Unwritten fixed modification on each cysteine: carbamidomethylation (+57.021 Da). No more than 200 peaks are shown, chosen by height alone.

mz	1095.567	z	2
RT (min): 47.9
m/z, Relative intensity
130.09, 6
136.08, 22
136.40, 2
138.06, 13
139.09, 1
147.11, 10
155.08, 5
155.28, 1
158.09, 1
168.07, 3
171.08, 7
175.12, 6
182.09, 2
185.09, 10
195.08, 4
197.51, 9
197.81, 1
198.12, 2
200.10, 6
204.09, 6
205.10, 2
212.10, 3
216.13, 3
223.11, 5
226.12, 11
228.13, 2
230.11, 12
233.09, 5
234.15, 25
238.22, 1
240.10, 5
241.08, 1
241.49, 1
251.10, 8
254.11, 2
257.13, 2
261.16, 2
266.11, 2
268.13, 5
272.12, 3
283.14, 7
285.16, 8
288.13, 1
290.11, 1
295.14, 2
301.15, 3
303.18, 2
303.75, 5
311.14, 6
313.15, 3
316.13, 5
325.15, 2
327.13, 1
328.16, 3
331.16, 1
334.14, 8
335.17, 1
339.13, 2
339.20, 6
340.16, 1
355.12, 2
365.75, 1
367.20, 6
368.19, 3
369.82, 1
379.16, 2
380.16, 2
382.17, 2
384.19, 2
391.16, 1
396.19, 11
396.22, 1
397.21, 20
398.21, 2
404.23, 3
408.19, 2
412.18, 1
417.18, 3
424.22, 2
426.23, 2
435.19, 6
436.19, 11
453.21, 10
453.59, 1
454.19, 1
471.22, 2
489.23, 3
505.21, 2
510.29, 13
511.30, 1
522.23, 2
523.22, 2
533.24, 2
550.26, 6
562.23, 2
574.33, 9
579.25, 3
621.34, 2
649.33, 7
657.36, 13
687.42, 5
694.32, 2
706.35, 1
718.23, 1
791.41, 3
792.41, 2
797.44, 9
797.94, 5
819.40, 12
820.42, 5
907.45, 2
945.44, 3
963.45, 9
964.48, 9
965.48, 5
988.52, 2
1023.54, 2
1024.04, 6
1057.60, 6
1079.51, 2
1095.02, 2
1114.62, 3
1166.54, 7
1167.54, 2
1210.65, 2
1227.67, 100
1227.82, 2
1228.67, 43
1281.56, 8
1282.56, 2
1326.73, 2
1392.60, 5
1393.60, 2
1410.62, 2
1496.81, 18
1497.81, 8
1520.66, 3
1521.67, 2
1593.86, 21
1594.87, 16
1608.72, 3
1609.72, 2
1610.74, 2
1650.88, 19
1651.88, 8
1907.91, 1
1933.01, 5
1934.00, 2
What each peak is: y1-NH3 (158.09); y1 (175.12); a3 (230.11); b3-H2O (240.10); internal P[Oxidation]GP (268.13); internal GPQ (283.14); y3 (303.18); internal GPP[Oxidation]G (325.15); internal GPQG (340.16); internal PP[Oxidation]GV (367.20); a5 (384.19); internal P[Oxidation]GPQ (396.19); y4 (404.23); b5 (412.18); internal P[Oxidation]GPQG (453.21); b6-H2O (522.23); b6-NH3 (523.22); internal P[Oxidation]GPQGP (550.26); y6 (574.33); b7-H2O (579.25); y7 (687.42); y17^2+ (797.44); y17^2+ isotope (797.94); b11-H2O (945.44); b11 (963.45); y22^2+ (1023.54); y11 (1057.60); y12 (1114.62); y13-NH3 (1210.65); y13 (1227.67); y13 isotope (1228.67); y14 (1326.73); y16 (1496.81); y16 isotope (1497.81); y17 (1593.86); y17 isotope (1594.87); y18 (1650.88); y18 isotope (1651.88); y21 (1933.01); y21 isotope (1934.00)
Top candidate: GSP[Oxidation]GPQGPP[Oxidation]GVP[Oxidation]GP[Oxidation]SGLIGITGAR - 75%; something unlisted - 25%

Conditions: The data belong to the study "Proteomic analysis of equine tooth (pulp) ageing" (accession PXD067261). Sample from Equus caballus. The peptides come from proteins digested with trypsin. Measured on Q Exactive HF.